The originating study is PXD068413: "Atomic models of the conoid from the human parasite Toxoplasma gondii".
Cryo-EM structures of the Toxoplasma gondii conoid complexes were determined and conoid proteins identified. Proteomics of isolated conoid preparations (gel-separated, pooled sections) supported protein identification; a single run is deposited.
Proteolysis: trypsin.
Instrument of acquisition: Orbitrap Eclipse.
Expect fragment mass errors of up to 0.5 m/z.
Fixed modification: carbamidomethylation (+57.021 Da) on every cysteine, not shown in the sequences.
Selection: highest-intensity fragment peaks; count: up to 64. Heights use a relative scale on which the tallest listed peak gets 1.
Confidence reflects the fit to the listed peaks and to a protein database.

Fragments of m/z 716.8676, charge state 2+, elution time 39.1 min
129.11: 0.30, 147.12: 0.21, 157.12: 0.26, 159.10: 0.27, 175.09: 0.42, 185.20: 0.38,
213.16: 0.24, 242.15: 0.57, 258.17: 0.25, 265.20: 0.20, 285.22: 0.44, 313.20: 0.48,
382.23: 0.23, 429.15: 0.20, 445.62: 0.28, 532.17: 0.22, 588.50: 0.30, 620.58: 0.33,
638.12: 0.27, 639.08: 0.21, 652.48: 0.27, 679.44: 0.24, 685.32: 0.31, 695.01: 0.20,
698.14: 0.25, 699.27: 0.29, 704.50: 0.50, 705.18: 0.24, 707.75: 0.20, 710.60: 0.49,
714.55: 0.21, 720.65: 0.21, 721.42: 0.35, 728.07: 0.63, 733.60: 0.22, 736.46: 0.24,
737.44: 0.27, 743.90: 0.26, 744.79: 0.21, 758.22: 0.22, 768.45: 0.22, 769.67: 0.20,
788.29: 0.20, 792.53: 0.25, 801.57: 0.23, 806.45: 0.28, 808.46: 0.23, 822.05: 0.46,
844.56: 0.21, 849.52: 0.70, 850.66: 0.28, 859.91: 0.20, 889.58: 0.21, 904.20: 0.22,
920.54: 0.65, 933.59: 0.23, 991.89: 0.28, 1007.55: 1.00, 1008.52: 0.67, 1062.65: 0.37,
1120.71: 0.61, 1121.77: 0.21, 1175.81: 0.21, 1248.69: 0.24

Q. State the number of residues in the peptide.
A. Peptide length = 14 residues.

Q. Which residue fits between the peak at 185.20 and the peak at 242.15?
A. The gap equals 56.95 and corresponds to glycine (G), which has a residue mass of 57.02.

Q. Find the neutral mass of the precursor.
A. 1431.721 Da, the result of (m/z minus 1.00728) times 2.

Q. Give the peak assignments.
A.
175.09: y1
532.17: y4
849.52: y7
920.54: y8
1007.55: y9
1120.71: y10
1248.69: y12
185.20: b2
242.15: b3
313.20: b4
685.32: b8
285.22: a4
157.12: a2 or y1-H2O
707.75: prec-H2O 2+
850.66: y7 iso1
1008.52: y9 iso1
1121.77: y10 iso1

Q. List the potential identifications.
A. LAGALSATSEEVER (0.99)

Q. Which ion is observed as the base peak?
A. The peak at m/z 1007.55 is y9: the last 9 residues (SATSEEVER), charge 1+.

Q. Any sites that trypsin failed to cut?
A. Missed cleavages: none.